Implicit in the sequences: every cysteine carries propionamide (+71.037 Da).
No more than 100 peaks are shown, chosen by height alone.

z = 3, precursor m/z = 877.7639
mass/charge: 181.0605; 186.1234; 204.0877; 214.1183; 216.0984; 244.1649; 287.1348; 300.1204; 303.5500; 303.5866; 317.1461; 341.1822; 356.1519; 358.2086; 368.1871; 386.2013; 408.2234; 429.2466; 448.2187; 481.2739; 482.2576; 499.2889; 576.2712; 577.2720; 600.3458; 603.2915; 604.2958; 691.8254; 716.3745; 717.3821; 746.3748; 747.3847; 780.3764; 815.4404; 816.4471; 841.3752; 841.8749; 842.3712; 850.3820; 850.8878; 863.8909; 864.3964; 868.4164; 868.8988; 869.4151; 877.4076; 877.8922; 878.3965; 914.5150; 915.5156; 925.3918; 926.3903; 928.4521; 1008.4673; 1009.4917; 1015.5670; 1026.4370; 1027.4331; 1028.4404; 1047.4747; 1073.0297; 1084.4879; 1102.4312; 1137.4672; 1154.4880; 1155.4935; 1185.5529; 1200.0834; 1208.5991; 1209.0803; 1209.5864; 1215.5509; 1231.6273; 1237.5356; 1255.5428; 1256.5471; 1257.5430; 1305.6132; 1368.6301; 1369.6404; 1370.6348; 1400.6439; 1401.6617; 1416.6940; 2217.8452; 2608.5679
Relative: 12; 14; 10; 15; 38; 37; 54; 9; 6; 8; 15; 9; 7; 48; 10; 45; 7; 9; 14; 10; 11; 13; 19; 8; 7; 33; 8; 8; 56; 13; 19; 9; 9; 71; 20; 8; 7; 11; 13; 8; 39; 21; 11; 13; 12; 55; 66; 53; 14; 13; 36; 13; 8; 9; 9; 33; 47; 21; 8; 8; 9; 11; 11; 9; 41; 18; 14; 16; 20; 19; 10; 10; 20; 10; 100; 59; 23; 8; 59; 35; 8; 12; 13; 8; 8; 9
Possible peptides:
  SQTGLELHEGYGQSETVVICANPK, 0.99
Modified residues: only the fixed ones
Theoretical neutral mass: 2630.2646 Da
Error: +2.0 ppm
Matched intensity: 46%
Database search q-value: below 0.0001
Source protein: medium-chain acyl-CoA ligase (ACSM5, E1BHV3)
Residues: 360-383
Observed mass: 2630.270 Da
Order not shown by the fragments: S1-Q2, G4-L5, E6-Y11, G12-Q13, S14-E15, P23-K24
Interpreted peaks: b12-NH3 (1255.5428), y7 (815.4404), b12-NH3 isotope (1256.5471), y6 (716.3745), internal-QTG (287.1348), y3 (358.2086), b2 (216.0984), y2 (244.1649), y9 (1015.5670), y5 (603.2915), b12-NH3 2nd isotope (1257.5430), y22++ (1208.5991), y7 isotope (816.4471), y11 (1231.6273), y22-NH3++ (1200.0834), b3 (317.1461), b22-H2O++ (1185.5529), y8 (914.5150), y8 isotope (915.5156), y6 isotope (717.3821), b16-H2O++ (850.3820), b13 (1400.6439), b11 (1215.5509), y4 (429.2466), b3-NH3 (300.1204), y19++ (1073.0297), y3-NH3 (341.1822), y13 (1416.6940), y5 isotope (604.2958), b16-H2O++ isotope (850.8878), b13-H2O++ (691.8254), y7++ (408.2234), b4-H2O (356.1519)

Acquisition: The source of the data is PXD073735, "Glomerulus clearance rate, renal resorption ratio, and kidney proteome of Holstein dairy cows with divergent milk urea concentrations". Biological source: Bos taurus. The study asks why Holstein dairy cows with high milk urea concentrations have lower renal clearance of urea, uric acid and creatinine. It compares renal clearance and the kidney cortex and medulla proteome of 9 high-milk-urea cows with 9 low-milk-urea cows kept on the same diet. Enzyme used for proteolysis: trypsin. Data were collected on Q Exactive HF.